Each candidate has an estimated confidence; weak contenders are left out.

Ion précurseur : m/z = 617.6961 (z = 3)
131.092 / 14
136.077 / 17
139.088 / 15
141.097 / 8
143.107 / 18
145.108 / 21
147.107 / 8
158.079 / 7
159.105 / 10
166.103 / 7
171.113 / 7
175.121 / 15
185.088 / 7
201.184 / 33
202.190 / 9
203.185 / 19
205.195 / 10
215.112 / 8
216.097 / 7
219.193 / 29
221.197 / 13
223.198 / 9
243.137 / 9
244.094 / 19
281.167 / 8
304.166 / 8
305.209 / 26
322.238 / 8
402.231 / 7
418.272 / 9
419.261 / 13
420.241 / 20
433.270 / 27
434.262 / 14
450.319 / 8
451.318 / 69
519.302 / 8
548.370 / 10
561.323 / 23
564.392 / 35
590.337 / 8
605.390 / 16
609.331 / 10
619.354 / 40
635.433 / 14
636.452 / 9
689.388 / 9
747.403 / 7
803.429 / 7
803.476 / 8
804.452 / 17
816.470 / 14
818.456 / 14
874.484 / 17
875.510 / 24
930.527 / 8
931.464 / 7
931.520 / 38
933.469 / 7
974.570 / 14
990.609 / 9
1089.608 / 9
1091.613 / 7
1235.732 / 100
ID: (itraq8)-QQLEAVNEAIK(itraq8)
Confidence in the match: 99%
Mods: an iTRAQ 8-plex tag on the N-terminus and an iTRAQ 8-plex tag on K11
Formula: C67[13C]14H139N21[15N]2O25
Monoisotopic mass: 1850.0723 Da
Error: -3.1 ppm
Intensity explained: 21%
Bonds covered: 6 of 10
Organism: Homo sapiens
Order taken from the database: L3-A5, V6-E8
Peak annotations: {"cleaved tag": 305.209, "b1": 433.270, "y1": 451.318, "b2": 561.323, "y2": 564.392, "y3": 635.433, "b5": 874.484}

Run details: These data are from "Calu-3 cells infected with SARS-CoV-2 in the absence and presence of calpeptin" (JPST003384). The sample under study is from Homo sapiens. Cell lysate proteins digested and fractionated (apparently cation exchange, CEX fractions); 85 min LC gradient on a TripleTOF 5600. Sample conditions: strain: Calu-3; material: cells. Proteolytic enzyme: trypsin. Acquisition instrument: TripleTOF 5600.